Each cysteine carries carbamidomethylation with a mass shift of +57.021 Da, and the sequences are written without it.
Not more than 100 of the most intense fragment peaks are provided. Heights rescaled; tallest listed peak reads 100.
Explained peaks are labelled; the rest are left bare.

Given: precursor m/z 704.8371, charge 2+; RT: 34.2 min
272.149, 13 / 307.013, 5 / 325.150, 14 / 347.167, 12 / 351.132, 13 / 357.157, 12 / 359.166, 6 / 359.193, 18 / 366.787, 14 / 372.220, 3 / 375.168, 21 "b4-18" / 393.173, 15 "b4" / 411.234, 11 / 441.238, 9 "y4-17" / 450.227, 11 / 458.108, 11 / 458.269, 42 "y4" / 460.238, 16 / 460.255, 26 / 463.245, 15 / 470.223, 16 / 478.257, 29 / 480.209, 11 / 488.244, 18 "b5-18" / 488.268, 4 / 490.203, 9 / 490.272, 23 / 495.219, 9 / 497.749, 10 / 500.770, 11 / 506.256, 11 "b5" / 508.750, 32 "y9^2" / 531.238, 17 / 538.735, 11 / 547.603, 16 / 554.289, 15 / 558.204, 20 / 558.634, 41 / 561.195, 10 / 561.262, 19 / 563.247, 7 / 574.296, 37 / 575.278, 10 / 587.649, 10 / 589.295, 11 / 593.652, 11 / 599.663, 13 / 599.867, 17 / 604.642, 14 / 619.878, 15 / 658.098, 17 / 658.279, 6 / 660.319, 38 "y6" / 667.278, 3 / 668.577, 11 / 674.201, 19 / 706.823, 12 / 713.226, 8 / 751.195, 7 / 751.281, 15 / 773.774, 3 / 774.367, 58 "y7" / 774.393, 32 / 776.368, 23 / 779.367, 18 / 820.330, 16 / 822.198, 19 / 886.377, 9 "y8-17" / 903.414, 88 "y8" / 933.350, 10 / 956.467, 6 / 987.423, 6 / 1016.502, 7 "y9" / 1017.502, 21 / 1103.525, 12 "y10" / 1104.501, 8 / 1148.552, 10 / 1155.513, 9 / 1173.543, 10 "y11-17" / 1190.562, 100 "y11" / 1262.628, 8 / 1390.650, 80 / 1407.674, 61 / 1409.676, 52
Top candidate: FASSLENSDSPVR [almost certain]
PTMs: none
Formula: C59H93N17O23
Calculated mass: 1407.6630 Da
Intensity explained: 30%
Bonds covered: 7 of 12
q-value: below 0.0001
Species: Bos taurus
Observed mass: 1407.660 Da

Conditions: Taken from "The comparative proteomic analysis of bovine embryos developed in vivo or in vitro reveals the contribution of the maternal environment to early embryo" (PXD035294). The sample under study is from Bos taurus. Proteins were subjected to digestion with trypsin. Acquired on timsTOF.